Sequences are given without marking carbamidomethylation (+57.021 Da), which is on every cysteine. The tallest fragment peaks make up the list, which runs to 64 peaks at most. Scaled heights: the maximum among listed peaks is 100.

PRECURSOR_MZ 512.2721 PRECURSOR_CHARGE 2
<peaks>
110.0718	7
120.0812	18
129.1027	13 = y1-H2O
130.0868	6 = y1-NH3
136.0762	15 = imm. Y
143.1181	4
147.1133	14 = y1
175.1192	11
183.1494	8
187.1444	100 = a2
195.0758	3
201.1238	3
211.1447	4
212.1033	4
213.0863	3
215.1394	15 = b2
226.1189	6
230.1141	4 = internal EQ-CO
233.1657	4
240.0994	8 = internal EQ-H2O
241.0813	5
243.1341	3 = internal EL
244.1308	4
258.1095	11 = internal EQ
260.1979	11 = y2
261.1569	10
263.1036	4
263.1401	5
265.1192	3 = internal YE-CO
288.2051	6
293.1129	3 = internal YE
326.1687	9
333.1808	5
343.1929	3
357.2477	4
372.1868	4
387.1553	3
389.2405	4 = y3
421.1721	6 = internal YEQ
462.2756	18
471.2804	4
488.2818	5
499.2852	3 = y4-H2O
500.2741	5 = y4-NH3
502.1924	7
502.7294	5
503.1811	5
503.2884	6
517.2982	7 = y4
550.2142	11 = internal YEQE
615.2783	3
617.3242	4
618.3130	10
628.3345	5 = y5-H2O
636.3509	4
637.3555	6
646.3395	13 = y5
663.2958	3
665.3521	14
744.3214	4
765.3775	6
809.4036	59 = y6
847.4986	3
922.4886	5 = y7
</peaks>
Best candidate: TLYEQELK, low, 50% / TIYEQELK, low, 50%
Neutral mass: 1022.530 Da

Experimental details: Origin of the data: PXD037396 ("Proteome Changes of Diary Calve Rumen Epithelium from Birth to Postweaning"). Organism(s): Bos taurus. Sample conditions: strain: Holstein; material: rumen epithelium. The digest was prepared with trypsin. MS/MS on Q Exactive HF, fragmentation by HCD.